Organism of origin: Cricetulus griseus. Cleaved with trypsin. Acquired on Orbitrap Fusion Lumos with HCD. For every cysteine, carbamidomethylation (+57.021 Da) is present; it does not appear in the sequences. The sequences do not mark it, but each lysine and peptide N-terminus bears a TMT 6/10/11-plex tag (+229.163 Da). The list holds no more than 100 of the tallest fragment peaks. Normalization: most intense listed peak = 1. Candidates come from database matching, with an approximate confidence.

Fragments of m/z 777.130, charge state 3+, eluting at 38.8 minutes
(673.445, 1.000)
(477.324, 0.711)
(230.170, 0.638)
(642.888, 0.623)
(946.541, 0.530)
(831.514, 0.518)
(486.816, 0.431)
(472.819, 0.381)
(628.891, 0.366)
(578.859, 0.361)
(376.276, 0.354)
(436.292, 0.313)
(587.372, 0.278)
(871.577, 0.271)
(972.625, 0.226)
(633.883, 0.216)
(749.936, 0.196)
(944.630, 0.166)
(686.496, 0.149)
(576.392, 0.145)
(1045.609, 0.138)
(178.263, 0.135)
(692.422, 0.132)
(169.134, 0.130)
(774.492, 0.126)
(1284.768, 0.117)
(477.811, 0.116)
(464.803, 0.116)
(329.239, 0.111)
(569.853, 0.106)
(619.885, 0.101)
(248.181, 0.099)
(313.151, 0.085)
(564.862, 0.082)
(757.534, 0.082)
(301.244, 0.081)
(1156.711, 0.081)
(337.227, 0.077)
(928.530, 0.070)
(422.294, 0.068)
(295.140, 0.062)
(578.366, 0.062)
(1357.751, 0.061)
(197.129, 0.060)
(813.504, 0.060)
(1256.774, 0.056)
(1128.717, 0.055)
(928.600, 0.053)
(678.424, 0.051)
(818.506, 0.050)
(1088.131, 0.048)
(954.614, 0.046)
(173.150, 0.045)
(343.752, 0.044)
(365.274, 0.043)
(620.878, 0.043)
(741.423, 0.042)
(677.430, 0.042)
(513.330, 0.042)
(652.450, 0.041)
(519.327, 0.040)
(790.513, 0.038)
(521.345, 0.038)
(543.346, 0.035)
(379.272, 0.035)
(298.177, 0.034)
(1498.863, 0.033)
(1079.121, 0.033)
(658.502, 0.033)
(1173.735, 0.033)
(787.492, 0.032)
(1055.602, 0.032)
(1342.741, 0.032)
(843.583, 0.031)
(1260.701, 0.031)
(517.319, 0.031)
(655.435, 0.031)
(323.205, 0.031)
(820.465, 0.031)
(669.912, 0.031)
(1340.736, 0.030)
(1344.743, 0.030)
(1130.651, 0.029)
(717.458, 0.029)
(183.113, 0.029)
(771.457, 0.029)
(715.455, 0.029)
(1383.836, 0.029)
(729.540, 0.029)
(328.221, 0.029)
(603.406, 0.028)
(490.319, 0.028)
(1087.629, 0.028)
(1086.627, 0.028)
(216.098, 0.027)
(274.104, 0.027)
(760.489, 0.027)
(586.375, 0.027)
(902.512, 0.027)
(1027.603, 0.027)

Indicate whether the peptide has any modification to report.
Yes, the peptide carries deamidation on N10.

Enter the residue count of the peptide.
A total of 16 residues.

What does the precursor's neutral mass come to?
Multiplying (m/z − 1.00728) by 3 gives a neutral mass of 2328.368 Da.

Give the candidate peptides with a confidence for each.
VKANTPSQVN[Deamidated]GTPVTK
Estimated probability: 99%

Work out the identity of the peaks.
[(673.45, "y4"), (477.32, "y2"), (230.17, "whole tag"), (642.89, "b8²⁺"), (946.54, "y7"), (831.51, "y6"), (486.82, "b5²⁺"), (578.86, "b7²⁺"), (376.28, "y1"), (436.29, "b4²⁺"), (871.58, "b4"), (972.63, "b5"), (633.88, "b8-H2O²⁺"), (749.94, "b10²⁺"), (944.63, "a5"), (686.50, "b2"), (576.39, "y3"), (1045.61, "y8"), (692.42, "b9²⁺"), (169.13, "PV-CO internal"), (774.49, "y5"), (1284.77, "b8"), (477.81, "b5-H2O²⁺"), (329.24, "b1"), (569.85, "b7-H2O²⁺"), (313.15, "NTP internal"), (757.53, "b3"), (301.24, "a1"), (1156.71, "b7"), (337.23, "y4²⁺"), (928.53, "y7-H2O"), (295.14, "NTP-H2O internal"), (1357.75, "y11"), (197.13, "PV internal"), (813.50, "y6-H2O"), (1256.77, "a8"), (1128.72, "a7"), (954.61, "b5-H2O"), (343.75, "b2²⁺"), (741.42, "b10-NH3²⁺"), (543.35, "KAN internal"), (379.27, "b3²⁺"), (298.18, "TPV internal"), (1498.86, "b10"), (658.50, "a2"), (843.58, "a4"), (1260.70, "y10"), (655.44, "y4-H2O"), (820.47, "b12-NH3²⁺"), (1340.74, "y11-NH3"), (771.46, "parent-NH3³⁺"), (1383.84, "b9"), (729.54, "a3"), (328.22, "y4-H2O²⁺"), (216.10, "NT internal"), (274.10, "N[Deamidated]GT internal"), (1027.60, "y8-H2O")]

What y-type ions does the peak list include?
y1, y2, y3, y4, y5, y6, y7, y8, y10 and y11.